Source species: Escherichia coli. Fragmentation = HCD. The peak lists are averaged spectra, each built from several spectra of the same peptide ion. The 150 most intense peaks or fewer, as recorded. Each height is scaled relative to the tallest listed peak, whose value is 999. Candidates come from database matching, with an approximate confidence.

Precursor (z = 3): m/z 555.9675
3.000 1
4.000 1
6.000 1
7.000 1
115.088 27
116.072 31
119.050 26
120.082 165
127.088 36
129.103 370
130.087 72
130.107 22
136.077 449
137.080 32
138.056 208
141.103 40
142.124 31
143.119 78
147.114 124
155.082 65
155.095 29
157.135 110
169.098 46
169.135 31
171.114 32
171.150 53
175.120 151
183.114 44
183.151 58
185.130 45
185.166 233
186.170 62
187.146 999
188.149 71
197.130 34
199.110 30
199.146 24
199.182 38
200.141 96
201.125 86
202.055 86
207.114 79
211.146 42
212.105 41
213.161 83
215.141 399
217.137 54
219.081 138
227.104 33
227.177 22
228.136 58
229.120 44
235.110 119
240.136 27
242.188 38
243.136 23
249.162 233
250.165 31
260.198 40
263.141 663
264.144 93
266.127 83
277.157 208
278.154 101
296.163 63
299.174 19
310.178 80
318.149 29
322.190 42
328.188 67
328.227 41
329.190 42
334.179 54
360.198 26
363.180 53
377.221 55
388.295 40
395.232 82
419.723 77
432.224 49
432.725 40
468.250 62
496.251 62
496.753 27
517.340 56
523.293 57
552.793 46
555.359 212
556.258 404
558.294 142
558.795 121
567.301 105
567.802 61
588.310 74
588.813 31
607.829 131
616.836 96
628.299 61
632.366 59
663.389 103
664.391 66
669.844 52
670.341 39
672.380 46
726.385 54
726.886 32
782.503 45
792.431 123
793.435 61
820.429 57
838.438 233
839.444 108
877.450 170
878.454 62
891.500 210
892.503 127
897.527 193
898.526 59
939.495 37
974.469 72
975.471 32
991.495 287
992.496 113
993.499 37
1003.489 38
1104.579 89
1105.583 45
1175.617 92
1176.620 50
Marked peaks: 147.114: y1, 260.198: y2, 388.295: y3, 517.340: y4, 632.366: y5, 820.429: y7, 877.450: y8, 991.495: y9, 496.251: y9++, 1104.579: y10, 552.793: y10++, 1175.617: y11, 588.310: y11++, 669.844: y12++, 726.385: y13++, 215.141: b2, 328.227: b3, 129.103: y1-H2O, 130.087: y1-NH3, 242.188: y2-H2O, 974.469: y9-NH3, 197.130: b2-H2O, 187.146: a2, 299.174: internal AIN, 136.077: immonium Y, 130.107: y1-H2O 13C, 137.080: immonium Y 13C, 188.149: a2 13C, 496.753: y9++ 13C, 588.813: y11++ 13C, 670.341: y12++ 13C, 726.886: y13++ 13C, 878.454: y8 13C, 975.471: y9-NH3 13C, 992.496: y9 13C, 993.499: y9 13C2, 1105.583: y10 13C, 1176.620: y11 13C
Ranking:
* TLLYAINGGMDEKLK, probability 99%
Calculated monoisotopic mass: 1664.8807 Da | Intensity explained: 36% | Bond coverage: 12 of 14 | Order taken from the database: T1-L2, G9-M10